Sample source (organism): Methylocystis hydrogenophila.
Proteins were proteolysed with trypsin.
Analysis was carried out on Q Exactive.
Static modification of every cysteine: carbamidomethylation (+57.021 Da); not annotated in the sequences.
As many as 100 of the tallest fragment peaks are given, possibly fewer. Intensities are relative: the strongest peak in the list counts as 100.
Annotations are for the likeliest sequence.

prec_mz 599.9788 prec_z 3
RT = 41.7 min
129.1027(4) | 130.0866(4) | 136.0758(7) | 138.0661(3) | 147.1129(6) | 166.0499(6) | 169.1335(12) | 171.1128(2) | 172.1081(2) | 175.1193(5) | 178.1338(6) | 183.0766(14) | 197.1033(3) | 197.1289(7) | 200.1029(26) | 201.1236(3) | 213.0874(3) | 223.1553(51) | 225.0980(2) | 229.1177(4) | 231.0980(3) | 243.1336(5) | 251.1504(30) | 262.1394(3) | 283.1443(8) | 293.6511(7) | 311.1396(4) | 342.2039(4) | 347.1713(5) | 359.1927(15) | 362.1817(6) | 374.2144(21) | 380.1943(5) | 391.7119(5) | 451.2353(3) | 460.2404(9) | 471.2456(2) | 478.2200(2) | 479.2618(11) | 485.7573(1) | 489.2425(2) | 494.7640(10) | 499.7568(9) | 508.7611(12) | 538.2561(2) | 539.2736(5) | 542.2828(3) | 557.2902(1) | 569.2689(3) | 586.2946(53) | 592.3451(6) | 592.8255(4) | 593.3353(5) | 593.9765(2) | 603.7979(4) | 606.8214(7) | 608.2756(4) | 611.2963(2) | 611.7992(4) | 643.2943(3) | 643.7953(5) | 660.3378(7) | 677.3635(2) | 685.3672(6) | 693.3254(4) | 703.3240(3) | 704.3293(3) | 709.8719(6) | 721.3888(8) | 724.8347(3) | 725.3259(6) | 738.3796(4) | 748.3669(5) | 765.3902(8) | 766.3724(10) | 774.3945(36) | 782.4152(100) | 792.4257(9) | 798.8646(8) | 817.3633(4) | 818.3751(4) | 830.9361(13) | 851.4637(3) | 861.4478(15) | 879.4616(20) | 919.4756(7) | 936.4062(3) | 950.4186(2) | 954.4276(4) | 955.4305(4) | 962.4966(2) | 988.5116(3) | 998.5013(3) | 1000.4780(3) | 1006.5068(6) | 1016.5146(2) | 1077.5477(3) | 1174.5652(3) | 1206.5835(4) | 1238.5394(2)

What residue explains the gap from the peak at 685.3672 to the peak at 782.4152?
The gap equals 97.0480 and corresponds to proline (P), which has a residue mass of 97.0528.

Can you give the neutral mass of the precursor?
(m/z − 1.00728) × 3 = 1796.915 Da.

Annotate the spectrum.
y1 +R 175.1193; y4 +AAG 374.2144; y5 +D 489.2425; y6 +P 586.2946; y6++ 293.6511; y7 +V 685.3672; y8 +P 782.4152; y8++ 391.7119; y9 +H 919.4756; y9++ 460.2404; y10 +S 1006.5068; y11 +A 1077.5477; y11++ 539.2736; y12 +E 1206.5835; y12++ 603.7979; y13++ +I 660.3378; y14++ +V 709.8719; y15++ +E 774.3945; y16++ +I 830.9361; b2 +HI 251.1504; b3 +E 380.1943; b4 +V 479.2618; b5 +I 592.3451; b6 +E 721.3888; b7 +A 792.4257; b8 +S 879.4616; b9 +H 1016.5146; b9++ 508.7611; b10++ +P 557.2902; b11++ +V 606.8214; y6-NH3 569.2689; y8-NH3 765.3902; y9-H2O++ 451.2353; b3-H2O 362.1817; b8-H2O 861.4478; b9-H2O 998.5013; b9-H2O++ 499.7568; a2 223.1553; a8 851.4637; parent-H2O+++ 593.9765; int PV-CO 169.1335; int SH-CO 197.1033; int PV 197.1289; int AAG 200.1029; int EV-CO 201.1236; int PD 213.0874; int SH 225.0980; int EV 229.1177; int IE 243.1336; int IEV 342.2039; int EVIE 471.2456

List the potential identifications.
HIEVIEASHPVPDAAGR
Assignment confidence: secure, 99%